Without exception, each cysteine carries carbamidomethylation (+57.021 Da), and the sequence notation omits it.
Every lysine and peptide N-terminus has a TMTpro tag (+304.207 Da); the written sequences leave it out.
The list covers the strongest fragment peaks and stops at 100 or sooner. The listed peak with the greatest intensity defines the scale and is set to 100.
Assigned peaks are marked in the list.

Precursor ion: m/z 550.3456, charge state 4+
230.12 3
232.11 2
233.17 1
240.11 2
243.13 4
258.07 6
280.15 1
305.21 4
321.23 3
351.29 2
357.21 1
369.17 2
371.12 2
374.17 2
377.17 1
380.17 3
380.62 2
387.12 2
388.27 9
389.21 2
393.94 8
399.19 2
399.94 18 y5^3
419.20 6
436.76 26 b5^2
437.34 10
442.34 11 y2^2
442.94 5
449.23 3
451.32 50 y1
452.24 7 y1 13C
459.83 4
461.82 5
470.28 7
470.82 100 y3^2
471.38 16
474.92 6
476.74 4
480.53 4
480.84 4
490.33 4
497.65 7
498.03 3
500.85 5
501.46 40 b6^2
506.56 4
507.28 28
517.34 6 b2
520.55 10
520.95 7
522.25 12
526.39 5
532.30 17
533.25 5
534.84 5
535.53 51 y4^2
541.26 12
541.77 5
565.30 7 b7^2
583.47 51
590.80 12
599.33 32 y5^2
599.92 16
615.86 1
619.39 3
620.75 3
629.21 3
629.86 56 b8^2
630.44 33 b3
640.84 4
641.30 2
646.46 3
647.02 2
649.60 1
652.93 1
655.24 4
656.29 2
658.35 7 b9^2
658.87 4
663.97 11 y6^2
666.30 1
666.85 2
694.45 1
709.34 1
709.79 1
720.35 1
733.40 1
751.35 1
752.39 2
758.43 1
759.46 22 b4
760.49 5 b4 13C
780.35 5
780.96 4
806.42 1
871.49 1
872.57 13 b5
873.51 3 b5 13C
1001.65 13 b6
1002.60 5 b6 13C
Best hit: LVLELEQEGKK (confident, 99%)
Elemental formula: C81[13C]21H175N17[15N]6O28
Backbone bonds with an ion: 9 of 10
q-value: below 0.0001
Source protein: Uncharacterized protein (KY5_6403c, A0A291QI82)
Residues: 155-165
Species: Streptomyces formicae
Observed mass: 2197.353 Da
Order not fixed by the main ion series: L1-V2

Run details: Taxonomy: Streptomyces formicae. Sample details: material: whole-cell biomass; medium: SFM agar; time: 5 days growth. Peptides were generated by digestion with trypsin. MS instrument: Orbitrap Eclipse | fragmentation: CID. The fragment scans are low resolution (about ±0.5 m/z).